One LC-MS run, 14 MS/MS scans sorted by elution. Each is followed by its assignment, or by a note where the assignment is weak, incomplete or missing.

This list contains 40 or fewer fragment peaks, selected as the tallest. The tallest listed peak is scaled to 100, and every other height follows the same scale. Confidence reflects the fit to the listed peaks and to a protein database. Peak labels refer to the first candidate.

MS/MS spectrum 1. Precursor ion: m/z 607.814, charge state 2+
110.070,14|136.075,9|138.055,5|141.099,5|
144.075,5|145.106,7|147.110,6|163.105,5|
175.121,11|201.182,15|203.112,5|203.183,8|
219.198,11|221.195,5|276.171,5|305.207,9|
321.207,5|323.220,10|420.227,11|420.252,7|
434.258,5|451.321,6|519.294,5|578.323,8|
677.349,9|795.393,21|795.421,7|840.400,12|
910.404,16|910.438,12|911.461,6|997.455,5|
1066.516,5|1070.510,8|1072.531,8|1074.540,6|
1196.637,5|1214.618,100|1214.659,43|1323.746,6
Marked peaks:
* 136.075 = Imm-Y
* 175.121 = y1
* 276.171 = y2
* 420.252 = b1
* 578.323 = a3
* 677.349 = b4
* 795.421 = y7
* 840.400 = b5
Ranked matches:
* (+304.21)-DGEAYVTR, 90%
Monoisotopic mass: 1213.6246 Da
Explained intensity: 15%
From protein: acetate--CoA ligase (Ahy_B06g084373, A0A444YRQ3)
Protein's organism: Arachis hypogaea

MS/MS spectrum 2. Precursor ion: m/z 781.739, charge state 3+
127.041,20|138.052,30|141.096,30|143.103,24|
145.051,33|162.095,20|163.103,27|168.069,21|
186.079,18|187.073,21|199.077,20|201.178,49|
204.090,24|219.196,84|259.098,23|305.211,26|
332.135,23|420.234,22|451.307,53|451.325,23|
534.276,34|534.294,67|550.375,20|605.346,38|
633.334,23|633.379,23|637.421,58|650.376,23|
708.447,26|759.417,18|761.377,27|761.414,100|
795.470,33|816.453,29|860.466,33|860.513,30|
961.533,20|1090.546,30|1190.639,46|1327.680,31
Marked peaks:
* 305.211 = tag ion
* 420.234 = b1
* 451.325 = y1
* 534.276 = b2
* 605.346 = a3
* 637.421 = y3
* 708.447 = y4
* 761.414 = b4
* 860.466 = b5
* 961.533 = b6
Ranked matches:
* (+304.21)-DNVQVTETNNESASVK(+304.21), 95%
Monoisotopic mass: 2342.2175 Da
Explained intensity: 29%
From protein: Bet v I/Major latex protein domain-containing protein (Ahy_B07g088131, A0A444YDT4)
Protein's organism: Arachis hypogaea

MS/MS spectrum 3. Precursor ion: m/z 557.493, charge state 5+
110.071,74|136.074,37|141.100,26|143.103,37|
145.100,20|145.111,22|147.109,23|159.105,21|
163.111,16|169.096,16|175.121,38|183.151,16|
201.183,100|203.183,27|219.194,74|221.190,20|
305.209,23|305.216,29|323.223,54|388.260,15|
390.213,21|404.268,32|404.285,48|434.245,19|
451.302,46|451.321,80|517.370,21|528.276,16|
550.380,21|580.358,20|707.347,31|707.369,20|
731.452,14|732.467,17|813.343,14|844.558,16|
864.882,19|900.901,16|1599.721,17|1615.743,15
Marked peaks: nothing assigned
Ranked matches: none found

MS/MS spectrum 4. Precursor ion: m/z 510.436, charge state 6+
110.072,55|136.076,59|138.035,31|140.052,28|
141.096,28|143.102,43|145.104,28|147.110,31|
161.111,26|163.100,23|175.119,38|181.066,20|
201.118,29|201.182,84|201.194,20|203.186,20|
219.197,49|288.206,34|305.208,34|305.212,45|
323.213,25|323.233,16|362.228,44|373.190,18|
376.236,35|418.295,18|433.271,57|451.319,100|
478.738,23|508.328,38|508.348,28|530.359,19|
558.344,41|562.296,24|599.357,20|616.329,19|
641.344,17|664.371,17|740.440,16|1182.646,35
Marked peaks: nothing assigned
Ranked matches: unassigned

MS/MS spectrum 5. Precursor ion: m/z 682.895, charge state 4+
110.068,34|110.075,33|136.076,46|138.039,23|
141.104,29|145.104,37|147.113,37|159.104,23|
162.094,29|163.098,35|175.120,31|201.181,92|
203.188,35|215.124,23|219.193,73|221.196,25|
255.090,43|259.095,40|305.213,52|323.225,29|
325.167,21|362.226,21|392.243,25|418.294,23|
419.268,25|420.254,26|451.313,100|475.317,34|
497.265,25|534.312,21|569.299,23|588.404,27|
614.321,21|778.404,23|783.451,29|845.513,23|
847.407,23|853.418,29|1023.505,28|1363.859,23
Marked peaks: nothing assigned
Ranked matches: unidentified

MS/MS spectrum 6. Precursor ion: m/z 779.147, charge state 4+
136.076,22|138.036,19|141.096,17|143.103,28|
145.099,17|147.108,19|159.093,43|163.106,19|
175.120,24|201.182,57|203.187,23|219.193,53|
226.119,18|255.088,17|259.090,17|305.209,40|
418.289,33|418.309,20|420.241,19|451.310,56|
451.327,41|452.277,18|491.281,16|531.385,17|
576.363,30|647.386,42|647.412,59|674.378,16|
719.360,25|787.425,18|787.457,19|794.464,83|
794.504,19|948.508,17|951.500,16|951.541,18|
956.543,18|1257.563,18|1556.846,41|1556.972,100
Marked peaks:
* 136.076 = Imm-Y
* 159.093 = Imm-W
* 451.310 = y1
Ranked matches:
* (+304.21)-GDATVTYEDPHAAVAAVEWFNNK(+304.21), 45%
* anything else, 55%

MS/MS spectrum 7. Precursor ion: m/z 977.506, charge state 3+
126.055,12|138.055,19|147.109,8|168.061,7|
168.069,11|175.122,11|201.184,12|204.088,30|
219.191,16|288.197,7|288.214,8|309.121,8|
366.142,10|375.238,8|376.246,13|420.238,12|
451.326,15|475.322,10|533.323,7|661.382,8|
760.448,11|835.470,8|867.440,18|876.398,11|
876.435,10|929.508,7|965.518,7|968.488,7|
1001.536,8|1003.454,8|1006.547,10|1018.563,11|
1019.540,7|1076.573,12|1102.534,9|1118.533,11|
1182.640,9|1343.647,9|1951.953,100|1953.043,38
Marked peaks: nothing assigned
Ranked matches: no reliable match

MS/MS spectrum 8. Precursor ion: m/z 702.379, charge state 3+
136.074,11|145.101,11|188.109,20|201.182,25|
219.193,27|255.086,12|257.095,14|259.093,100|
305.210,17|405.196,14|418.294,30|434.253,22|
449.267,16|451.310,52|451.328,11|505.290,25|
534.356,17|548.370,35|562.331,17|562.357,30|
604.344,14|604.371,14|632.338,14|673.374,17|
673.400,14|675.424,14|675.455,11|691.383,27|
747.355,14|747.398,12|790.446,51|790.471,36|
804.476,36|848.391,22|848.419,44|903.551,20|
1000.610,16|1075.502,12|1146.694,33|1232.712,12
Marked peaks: nothing assigned
Ranked matches: unidentified

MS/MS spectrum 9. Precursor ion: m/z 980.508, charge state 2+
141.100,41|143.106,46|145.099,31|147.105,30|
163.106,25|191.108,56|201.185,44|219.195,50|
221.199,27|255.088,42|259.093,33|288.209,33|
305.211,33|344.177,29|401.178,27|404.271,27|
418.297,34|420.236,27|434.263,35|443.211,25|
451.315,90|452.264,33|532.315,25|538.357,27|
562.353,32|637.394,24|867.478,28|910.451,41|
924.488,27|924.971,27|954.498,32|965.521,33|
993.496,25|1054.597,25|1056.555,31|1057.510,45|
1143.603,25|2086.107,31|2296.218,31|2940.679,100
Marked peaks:
* 305.211 = tag ion
* 418.297 = b1
* 451.315 = y1
* 538.357 = y2
* 562.353 = b3
* 993.496 = b7
Ranked matches:
* (+304.21)-IGSMDANNNNSSK(+304.21), 75%
* anything else, 25%

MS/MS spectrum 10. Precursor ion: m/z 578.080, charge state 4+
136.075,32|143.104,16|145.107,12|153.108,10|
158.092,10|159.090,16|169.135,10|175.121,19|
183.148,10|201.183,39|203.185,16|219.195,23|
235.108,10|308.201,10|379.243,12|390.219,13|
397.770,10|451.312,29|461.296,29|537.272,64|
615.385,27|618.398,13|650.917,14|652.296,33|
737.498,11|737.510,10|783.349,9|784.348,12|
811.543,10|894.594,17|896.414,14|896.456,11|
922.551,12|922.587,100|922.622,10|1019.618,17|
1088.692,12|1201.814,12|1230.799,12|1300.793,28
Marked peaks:
* 158.092 = y1-NH3
* 175.121 = y1
* 397.770 = b2 2+
* 537.272 = y5
* 615.385 = b6 2+
* 650.917 = b7 2+
* 652.296 = y6
* 737.510 = b1
* 783.349 = y7
* 894.594 = a3
* 896.414 = y8
* 922.587 = b3
* 1300.793 = b7
Ranked matches:
* (+304.21)-K(+304.21)GQPPLAILMDFGSAR, 90%
Monoisotopic mass: 2308.3187 Da
Explained intensity: 46%

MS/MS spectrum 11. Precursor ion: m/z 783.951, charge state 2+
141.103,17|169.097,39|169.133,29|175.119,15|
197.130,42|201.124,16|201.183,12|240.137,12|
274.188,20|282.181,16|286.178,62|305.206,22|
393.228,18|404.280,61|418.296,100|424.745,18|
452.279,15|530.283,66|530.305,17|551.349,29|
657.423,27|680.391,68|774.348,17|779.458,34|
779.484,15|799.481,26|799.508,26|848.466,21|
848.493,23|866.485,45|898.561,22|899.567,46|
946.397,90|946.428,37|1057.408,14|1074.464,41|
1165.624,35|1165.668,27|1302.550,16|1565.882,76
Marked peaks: nothing assigned
Ranked matches: unknown
Part of the spectrum fits: (+304.21)-VFEVSLADLQGDEDHAFR (3+), giving y1 175.119, y3 393.228, y4 530.283, b2 551.349, b3 680.391, y6 774.348, b4 779.458, y8 946.397, y9 1074.464

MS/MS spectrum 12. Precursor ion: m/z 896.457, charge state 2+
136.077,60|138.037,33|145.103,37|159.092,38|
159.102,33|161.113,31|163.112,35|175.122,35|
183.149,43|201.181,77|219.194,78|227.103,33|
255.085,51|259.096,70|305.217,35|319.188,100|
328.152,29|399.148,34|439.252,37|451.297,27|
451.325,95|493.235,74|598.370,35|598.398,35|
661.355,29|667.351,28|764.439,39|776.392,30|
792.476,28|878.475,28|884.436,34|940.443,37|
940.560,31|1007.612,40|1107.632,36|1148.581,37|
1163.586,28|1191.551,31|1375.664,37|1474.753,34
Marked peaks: nothing assigned
Ranked matches: unassigned

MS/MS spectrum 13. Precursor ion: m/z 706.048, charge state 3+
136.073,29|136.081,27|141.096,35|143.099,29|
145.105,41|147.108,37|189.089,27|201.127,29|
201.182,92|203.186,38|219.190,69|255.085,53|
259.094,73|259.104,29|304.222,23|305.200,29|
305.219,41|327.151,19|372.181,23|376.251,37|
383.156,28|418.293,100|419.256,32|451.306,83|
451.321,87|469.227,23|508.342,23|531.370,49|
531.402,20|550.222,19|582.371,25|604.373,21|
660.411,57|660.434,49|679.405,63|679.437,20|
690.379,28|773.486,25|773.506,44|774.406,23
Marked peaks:
* 418.293 = b1
* 451.321 = y1
* 660.434 = b3
* 679.405 = y3
* 773.506 = b4
Ranked matches:
* (+304.21)-LLELFEDGTDPMK(+304.21), 80%
* anything else, 20%

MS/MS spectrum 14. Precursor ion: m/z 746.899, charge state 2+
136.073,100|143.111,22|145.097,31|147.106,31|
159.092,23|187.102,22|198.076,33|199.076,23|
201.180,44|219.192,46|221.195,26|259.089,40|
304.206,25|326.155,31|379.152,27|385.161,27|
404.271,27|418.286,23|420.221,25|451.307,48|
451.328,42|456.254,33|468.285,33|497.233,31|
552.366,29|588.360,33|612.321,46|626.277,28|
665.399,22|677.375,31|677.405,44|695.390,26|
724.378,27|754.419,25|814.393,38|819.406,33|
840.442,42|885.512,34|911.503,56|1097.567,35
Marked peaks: nothing assigned
Ranked matches: no reliable match

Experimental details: The sample analysed here came from Arachis hypogaea. Conditions of this sample: run type: fraction series; material: shell; extract: high-pH reversed-phase peptide fraction; itraq channels: mixed treatment conditions. The proteins underwent trypsin digestion. Data were collected on TripleTOF 5600.